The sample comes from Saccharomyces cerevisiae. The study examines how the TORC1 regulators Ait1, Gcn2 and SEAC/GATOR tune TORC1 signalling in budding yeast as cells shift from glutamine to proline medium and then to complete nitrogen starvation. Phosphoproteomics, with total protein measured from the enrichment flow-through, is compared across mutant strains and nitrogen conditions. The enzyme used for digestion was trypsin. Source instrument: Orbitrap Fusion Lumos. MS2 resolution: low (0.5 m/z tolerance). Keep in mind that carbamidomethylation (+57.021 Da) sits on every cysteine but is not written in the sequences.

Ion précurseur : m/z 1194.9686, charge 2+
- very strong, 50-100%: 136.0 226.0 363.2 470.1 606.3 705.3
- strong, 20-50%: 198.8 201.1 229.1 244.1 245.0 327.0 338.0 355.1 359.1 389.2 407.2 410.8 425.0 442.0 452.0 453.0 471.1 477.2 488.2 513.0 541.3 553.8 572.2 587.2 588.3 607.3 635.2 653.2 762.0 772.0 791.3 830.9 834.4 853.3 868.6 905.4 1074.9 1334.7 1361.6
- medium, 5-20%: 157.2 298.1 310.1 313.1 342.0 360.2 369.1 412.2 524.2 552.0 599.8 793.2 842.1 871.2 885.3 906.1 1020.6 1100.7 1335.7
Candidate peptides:
* ENEDVEVDT(ph)EEDAEVENSEK, 99%
Precursor error: +8.9 ppm; Explained intensity: 35%; Bond coverage: 10 of 19; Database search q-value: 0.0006; Taxon: Saccharomyces cerevisiae; Observed mass: 2387.923 Da; Residues the ladder does not order: E1-N2, E3-D4, E6-E11, S18-K20
Fragment annotation: b2-H2O 226.0; b2 244.1; b3-H2O 355.1; y3 363.2; b4-H2O 470.1; y4 477.2; b4 488.2; b5 587.2; y5-H2O 588.3; y5 606.3; y5 iso1 607.3; y6 705.3; y7 834.4; y8 905.4; y9 1020.6; y12-H3PO4 1361.6